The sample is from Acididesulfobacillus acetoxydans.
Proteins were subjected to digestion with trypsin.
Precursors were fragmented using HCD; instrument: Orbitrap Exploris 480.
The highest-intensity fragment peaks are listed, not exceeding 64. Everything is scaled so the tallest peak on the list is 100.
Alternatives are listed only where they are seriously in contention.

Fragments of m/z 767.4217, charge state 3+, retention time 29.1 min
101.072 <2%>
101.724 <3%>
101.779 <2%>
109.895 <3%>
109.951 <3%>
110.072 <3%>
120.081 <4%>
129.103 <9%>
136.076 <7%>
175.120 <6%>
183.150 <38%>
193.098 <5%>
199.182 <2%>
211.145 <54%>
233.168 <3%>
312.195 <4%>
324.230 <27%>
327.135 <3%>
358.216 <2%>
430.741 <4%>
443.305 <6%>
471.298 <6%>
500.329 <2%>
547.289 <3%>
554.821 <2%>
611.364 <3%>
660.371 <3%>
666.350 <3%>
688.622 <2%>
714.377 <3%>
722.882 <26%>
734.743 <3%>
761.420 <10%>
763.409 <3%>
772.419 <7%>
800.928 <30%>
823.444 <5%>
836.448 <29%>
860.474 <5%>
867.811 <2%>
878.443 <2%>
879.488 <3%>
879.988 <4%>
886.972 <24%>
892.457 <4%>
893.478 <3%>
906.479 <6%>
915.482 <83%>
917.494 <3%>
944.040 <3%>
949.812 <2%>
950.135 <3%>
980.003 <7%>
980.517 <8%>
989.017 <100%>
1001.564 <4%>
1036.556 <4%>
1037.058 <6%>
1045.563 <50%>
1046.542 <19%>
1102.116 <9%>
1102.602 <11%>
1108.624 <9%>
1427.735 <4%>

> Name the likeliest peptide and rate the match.
PLLFGTAGVPLSATDRSSQGGIR, 99%

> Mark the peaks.
101.072 is imm Q; 120.081 is imm F; 175.120 is y1; 183.150 is a2; 211.145 is b2; 324.230 is b3; 430.741 is y8²⁺; 443.305 is a4; 471.298 is b4; 611.364 is b6-H2O; 714.377 is y14-NH3²⁺; 722.882 is y14²⁺; 761.420 is precursor-H2O³⁺; 763.409 is y15-H2O²⁺; 772.419 is y15²⁺; 800.928 is y16²⁺; 836.448 is y17²⁺; 860.474 is y8; 886.972 is y18²⁺; 906.479 is y19-H2O²⁺; 915.482 is y19²⁺; 980.003 is y20-H2O²⁺; 989.017 is y20²⁺; 1036.556 is y21-H2O²⁺; 1037.058 is y21-H2O²⁺ isotope; 1045.563 is y21²⁺; 1427.735 is y14-NH3

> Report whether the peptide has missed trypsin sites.
Cleavage did not occur after R16; the total is 1.